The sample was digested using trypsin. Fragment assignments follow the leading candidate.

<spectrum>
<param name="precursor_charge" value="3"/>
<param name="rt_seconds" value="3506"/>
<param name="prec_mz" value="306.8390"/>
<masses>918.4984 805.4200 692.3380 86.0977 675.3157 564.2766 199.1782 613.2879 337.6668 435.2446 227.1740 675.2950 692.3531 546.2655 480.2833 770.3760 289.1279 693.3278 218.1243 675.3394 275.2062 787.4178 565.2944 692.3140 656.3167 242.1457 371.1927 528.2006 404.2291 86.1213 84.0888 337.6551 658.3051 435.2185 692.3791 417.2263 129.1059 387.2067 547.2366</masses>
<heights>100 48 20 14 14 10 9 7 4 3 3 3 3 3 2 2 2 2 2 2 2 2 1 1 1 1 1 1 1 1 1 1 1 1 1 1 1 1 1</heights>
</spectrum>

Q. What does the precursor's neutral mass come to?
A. A neutral mass of 917.495 Da follows from (m/z − 1.00728) × 3.

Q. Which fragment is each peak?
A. y2 +KK at 275.2062; y3²⁺ +C[Carbamidomethyl] at 218.1243; y4 +E at 564.2766; y5 +Q at 692.3380; y6 +I at 805.4200; b2 +II at 227.1740; y3-H2O at 417.2263; y4-H2O at 546.2655; y5-NH3 at 675.3157; y5-H2O²⁺ at 337.6668; y6-H2O at 787.4178; a2 at 199.1782; precursor at 918.4984; IQE internal at 371.1927; immonium L/I at 86.0977

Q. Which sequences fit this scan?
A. {"IIQEC[Carbamidomethyl]KK": "99%"}

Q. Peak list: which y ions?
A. y2, y3, y4, y5 and y6.

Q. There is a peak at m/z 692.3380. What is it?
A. m/z 692.3380 is identified as y5, representing the last 5 residues (QECKK), charge 1+.